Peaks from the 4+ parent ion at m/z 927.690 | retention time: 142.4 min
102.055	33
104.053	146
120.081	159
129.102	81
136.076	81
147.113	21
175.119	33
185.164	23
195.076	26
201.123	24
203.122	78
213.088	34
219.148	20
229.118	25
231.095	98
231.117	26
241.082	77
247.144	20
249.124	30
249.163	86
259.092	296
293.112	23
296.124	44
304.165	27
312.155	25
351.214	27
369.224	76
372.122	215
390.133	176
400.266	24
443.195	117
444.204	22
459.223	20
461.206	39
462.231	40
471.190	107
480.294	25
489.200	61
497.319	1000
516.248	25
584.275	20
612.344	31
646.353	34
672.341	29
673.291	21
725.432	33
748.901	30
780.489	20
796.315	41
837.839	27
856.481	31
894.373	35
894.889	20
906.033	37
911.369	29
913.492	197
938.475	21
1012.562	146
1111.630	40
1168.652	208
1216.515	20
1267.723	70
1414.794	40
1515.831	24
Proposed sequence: EEMVLDDSAKFM[+15.9949]EYEMDLTFVGVVGMLDPPRK, low; EEMVLDDSAKFMEYEM[+15.9949]DLTFVGVVGMLDPPRK, low
Matched peaks, taking the likeliest candidate:
497.319,y4
259.092,b2
372.122,b3-H2O
1168.652,y11
913.492,y8
390.133,b3
120.081,imm. F
104.053,imm. M
1012.562,y9
471.190,b4-H2O
231.095,a2
249.163,y4 2+
136.076,imm. Y
129.102,y1-H2O
203.122,int(MV-CO)
241.082,b2-H2O
1267.723,y12
489.200,b4
1111.630,y10
1414.794,y13
461.206,a4
213.088,int(DP)
725.432,y6
102.055,a1
612.344,y5
856.481,y7
249.124,int(TF)
351.214,int(PPR)
304.165,int(FVG)
231.117,int(MV)
229.118,int(LD)
480.294,y4-NH3
400.266,y3
201.123,int(LD-CO)
1515.831,y14
293.112,int(EY)
147.113,y1
219.148,int(FV-CO)
584.275,b5-H2O
247.144,int(FV)

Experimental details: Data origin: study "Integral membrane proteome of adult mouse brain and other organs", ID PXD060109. The sample under study is from Mus musculus. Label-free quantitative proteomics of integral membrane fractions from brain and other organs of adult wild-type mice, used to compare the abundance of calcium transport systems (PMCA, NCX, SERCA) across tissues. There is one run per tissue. For digestion, trypsin was used.